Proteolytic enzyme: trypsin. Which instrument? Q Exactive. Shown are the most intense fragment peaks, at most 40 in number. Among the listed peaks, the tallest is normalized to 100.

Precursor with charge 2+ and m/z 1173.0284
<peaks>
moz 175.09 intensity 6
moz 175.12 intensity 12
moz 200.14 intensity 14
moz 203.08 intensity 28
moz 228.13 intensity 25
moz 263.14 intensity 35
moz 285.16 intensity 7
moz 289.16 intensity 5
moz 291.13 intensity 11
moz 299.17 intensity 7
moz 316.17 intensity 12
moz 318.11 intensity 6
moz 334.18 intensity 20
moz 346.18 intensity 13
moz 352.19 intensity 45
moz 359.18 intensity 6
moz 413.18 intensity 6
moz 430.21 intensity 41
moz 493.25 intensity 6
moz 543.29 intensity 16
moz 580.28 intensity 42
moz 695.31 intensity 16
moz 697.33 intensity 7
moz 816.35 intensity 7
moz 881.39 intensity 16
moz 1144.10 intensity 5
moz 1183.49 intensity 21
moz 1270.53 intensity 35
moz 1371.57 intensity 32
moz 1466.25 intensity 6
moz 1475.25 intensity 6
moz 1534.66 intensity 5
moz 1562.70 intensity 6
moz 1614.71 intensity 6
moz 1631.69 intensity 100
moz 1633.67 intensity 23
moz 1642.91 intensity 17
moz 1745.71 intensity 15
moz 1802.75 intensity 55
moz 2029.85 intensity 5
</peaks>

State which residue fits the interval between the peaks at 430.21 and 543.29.
The residue matching the gap of 113.08 is leucine or isoleucine (L/I), residue mass 113.08.

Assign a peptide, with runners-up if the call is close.
MAINIGNPYTSGNMWDSFGGGR
Match confidence: confident

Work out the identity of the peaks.
a2 at 175.09, y1 at 175.12, int(IN-CO) at 200.14, b2 at 203.08, int(IN) at 228.13, int(NIG) at 285.16, y3 at 289.16, int(AIN) at 299.17, b3 at 316.17, y4 at 346.18, b4-NH3 at 413.18, b4 at 430.21, y5 at 493.25, b5 at 543.29, y6 at 580.28, y7 at 695.31, b7-NH3 at 697.33, y15^2 at 816.35, y8 at 881.39, y11 at 1183.49, y12 at 1270.53, y13 at 1371.57, y15 at 1631.69, y17 at 1802.75

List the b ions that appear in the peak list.
b2, b3, b4 and b5.

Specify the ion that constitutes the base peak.
The m/z 1631.69 peak is y15, meaning the last 15 residues (PYTSGNMWDSFGGGR), charge 1+.

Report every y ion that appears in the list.
y1, y3, y4, y5, y6, y7, y8, y11, y12, y13, y15 and y17.

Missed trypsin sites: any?
It has none.